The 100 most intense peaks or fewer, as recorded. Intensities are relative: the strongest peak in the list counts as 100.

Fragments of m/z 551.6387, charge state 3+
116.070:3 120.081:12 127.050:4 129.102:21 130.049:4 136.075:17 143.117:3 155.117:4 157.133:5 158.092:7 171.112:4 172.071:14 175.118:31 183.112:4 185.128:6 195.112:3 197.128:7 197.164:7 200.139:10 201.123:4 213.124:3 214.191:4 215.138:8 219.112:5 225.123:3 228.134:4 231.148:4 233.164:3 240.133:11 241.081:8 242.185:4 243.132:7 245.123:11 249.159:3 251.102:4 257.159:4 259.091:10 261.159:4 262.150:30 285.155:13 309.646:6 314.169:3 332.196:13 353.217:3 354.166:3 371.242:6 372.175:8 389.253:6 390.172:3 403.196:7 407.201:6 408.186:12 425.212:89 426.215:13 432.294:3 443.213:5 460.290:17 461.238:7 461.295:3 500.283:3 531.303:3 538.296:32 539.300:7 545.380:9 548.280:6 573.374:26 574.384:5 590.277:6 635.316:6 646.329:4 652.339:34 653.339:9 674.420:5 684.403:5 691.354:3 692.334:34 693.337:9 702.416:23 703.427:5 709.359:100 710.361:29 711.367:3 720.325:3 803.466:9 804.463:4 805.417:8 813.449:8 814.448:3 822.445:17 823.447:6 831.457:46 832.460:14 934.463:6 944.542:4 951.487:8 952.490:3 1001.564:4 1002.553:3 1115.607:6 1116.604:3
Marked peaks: {"175.118": "y_1", "262.150": "y_2", "425.212": "y_3", "538.296": "y_4", "652.339": "y_5", "709.359": "y_6", "822.445": "y_7", "951.487": "y_8", "242.185": "b_2", "389.253": "b_3", "460.290": "b_4", "573.374": "b_5", "702.416": "b_6", "831.457": "b_7", "944.542": "b_8", "1001.564": "b_9", "1115.607": "b_10", "158.092": "y_1-NH3", "245.123": "y_2-NH3", "407.201": "y_3-H2O", "408.186": "y_3-NH3", "635.316": "y_5-NH3", "691.354": "y_6-H2O", "692.334": "y_6-NH3", "805.417": "y_7-NH3", "934.463": "y_8-NH3", "371.242": "b_3-H2O", "684.403": "b_6-H2O", "813.449": "b_7-H2O", "214.191": "a_2", "432.294": "a_4", "545.380": "a_5", "674.420": "a_6", "803.466": "a_7", "143.117": "int LG-CO", "157.133": "int AL-CO", "171.112": "int LG", "172.071": "int GN", "185.128": "int AL", "200.139": "int NI-CO", "215.138": "int LE-CO", "219.112": "int FA", "225.123": "int LE-H2O", "228.134": "int NI", "233.164": "int LF-CO", "241.081": "int EE-H2O", "243.132": "int LE", "251.102": "int YS", "259.091": "int EE", "261.159": "int LF", "285.155": "int LGN", "314.169": "int ALE", "332.196": "int LFA", "354.166": "int LEE-H2O", "372.175": "int LEE", "443.213": "int ALEE", "461.238": "int FALE", "120.081": "immonium F", "136.075": "immonium Y", "426.215": "y_3 isotope", "461.295": "b_4 isotope", "539.300": "y_4 isotope", "653.339": "y_5 isotope", "693.337": "y_6-NH3 isotope", "710.361": "y_6 isotope", "711.367": "y_6 2nd isotope", "804.463": "a_7 isotope", "814.448": "b_7-H2O isotope", "823.447": "y_7 isotope", "832.460": "b_7 isotope", "952.490": "y_8 isotope", "1116.604": "b_10 isotope"}
Peptide: KLFALEELGNIYSR
ID confidence: near certain
Modifications: none
Calculated monoisotopic mass: 1651.8934 Da
Bonds covered: 12 of 13
Source protein: O-acetylhomoserine (PHATRDRAFT_50964, B7G117)
Observed mass: 1651.894 Da

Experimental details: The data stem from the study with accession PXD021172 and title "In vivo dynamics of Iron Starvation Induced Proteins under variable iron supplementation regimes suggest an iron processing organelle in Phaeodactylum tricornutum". organism=Phaeodactylum tricornutum. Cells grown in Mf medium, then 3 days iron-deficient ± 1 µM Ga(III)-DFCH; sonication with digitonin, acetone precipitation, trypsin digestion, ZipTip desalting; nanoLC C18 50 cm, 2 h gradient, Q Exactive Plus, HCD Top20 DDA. Sample details: material: cells. Peptides were generated by digestion with trypsin. Measurements were performed with Q Exactive Plus as the instrument.